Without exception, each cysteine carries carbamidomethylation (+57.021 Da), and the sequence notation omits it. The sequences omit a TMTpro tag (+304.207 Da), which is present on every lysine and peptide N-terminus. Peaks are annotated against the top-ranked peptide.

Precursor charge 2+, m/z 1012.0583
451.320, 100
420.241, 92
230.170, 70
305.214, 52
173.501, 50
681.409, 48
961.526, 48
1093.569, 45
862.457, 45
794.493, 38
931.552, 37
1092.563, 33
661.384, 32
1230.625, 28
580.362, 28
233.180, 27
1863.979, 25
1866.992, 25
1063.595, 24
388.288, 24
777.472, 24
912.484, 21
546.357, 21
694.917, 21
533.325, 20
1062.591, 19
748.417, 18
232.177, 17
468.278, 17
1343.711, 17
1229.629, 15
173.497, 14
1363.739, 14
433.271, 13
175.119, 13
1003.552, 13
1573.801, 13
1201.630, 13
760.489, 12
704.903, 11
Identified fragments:
intact tag	305.214
b1+	420.241
y1+	451.320
b2+	533.325
y2+	580.362
b3+	661.384
y3+	681.409
b4+	748.417
y4-NH3+	777.472
y4+	794.493
b5+	862.457
y5+	931.552
b6+	961.526
parent-NH3++	1003.552
y6+	1062.591
y6+ isotope	1063.595
b7+	1092.563
a8+	1201.630
b8+	1229.629
Candidate: DLQSNVMHLTEK (confident, 99%)
Formula: C75[13C]14H149N19[15N]4O27S
Calculated mass: 2022.1065 Da
Error: -2.2 ppm
Bonds covered: 11 of 11
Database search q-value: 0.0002
From protein: ATP-dependent 6-phosphofructokinase, platelet type (Pfkp, P47860)
Location: 614-625
Species: Rattus norvegicus
Order not fixed by the main ion series: none

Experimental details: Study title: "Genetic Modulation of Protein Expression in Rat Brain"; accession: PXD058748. The sample was taken from Rattus norvegicus. Cleavage enzyme: trypsin. For these measurements the instrument was Orbitrap Fusion and fragmentation was done by HCD.